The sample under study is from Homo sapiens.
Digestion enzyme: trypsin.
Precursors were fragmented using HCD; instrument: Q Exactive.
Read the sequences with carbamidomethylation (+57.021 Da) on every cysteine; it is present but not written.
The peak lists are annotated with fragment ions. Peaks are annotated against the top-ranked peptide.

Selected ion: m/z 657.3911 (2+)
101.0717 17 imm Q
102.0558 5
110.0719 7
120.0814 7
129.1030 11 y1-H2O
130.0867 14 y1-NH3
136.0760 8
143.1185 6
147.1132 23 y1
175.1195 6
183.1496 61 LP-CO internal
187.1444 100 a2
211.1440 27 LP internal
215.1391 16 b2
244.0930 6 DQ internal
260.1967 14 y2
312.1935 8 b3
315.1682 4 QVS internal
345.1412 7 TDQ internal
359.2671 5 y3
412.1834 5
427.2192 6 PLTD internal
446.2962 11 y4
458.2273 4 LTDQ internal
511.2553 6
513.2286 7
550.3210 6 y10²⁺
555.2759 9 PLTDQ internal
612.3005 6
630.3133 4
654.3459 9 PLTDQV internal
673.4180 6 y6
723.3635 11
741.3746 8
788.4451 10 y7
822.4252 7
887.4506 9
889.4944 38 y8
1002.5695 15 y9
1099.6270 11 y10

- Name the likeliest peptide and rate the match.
  - TLPLTDQVSVIK 99%

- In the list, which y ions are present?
  y1, y2, y3, y4, y6, y7, y8, y9 and y10.

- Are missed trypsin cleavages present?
  Count: 0.

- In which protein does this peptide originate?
  Splicing factor 3A subunit 1 (SF3A1, Q15459), residues 730 to 741.

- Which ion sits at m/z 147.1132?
  m/z 147.1132 is y1: the last residue (K), charge 1+.